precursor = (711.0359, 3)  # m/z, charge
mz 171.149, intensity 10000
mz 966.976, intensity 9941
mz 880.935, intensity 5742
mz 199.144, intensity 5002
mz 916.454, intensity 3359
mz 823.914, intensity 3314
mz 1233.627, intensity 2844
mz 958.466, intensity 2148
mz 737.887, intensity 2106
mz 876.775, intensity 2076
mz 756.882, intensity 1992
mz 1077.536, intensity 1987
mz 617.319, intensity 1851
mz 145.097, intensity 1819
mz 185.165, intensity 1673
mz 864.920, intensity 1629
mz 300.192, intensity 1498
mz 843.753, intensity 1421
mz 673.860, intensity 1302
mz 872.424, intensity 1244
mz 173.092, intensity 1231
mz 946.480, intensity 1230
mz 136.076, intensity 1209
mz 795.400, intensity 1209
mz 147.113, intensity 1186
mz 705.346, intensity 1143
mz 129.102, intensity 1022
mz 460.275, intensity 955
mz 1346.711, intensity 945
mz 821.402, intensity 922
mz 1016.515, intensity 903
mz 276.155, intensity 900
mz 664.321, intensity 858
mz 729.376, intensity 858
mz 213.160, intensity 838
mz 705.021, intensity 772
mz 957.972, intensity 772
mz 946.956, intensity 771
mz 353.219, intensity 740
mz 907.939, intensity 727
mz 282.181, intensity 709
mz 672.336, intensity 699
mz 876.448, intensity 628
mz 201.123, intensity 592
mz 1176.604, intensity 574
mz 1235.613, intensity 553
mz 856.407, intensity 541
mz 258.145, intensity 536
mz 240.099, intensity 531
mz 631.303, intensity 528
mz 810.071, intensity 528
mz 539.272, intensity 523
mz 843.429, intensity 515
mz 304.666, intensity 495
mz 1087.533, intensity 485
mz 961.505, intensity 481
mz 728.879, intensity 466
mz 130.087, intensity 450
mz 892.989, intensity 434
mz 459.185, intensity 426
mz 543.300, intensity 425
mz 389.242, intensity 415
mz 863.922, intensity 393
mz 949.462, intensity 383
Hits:
1. VVTANGDQLGVMNTRDALEK, probability 99%
Modifications: none; Elemental formula: C88H151N27O32S; Calculated mass: 2130.0739 Da; Bond coverage: 15 of 19; From protein: Translation initiation factor IF-3 (infC, B2UMJ5); Position in protein: 34-53; Protein's organism: Akkermansia muciniphila
What each peak is: 129.102 y1-H2O, 130.087 y1-NH3, 145.097 int. TA-CO, 147.113 y1, 171.149 a2, 173.092 int. TA, 199.144 b2, 201.123 int. VT, 258.145 y2-H2O, 276.155 y2, 282.181 b3-H2O, 300.192 b3, 353.219 b4-H2O, 389.242 y3, 460.275 y4, 539.272 y9(2+), 617.319 y11(2+), 673.860 y12(2+), 728.879 y13-H2O(2+), 729.376 y13-NH3(2+), 737.887 y13(2+), 795.400 y14(2+), 823.914 y15(2+), 872.424 y16-NH3(2+), 880.935 y16(2+), 907.939 y17-NH3(2+), 916.454 y17(2+), 957.972 y18-H2O(2+), 958.466 y18-NH3(2+), 966.976 y18(2+), 1016.515 y19(2+), 1077.536 y9, 1176.604 y10, 1233.627 y11, 1346.711 y12

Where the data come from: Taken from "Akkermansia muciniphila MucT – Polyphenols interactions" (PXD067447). The sample comes from Akkermansia muciniphila ATCC BAA-835. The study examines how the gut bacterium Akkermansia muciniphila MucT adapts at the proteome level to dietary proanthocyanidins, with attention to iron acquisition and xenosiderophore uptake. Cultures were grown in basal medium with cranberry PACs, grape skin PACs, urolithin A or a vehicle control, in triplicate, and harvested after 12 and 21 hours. Sample details: strain: MucT (ATCC BAA-835); material: cells; medium: basal medium; treatment: vehicle control; time: 12 h. Cleavage enzyme: trypsin. Fragmentation was carried out by HCD, with Orbitrap Exploris 480 as the instrument.